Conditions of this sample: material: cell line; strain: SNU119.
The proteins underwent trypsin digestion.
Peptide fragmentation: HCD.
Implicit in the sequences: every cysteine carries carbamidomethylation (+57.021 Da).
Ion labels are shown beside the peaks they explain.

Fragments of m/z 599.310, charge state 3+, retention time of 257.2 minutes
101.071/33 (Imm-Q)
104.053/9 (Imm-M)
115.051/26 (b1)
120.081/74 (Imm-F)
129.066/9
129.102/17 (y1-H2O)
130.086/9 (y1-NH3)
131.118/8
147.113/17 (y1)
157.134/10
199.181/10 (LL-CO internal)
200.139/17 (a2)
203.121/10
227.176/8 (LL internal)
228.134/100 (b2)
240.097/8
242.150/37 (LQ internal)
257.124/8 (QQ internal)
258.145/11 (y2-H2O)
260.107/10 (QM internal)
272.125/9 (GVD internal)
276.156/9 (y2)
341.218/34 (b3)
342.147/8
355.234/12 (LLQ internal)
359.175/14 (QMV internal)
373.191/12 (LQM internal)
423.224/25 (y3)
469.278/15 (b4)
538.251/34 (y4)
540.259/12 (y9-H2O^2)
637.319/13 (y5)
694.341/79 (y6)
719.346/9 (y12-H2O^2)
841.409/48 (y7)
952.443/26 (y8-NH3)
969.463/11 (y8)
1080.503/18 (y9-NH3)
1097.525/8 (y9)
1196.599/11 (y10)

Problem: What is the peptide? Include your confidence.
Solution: [+43.0058]-ALLQMVQQFGVDFEK
ID confidence: firm, 99%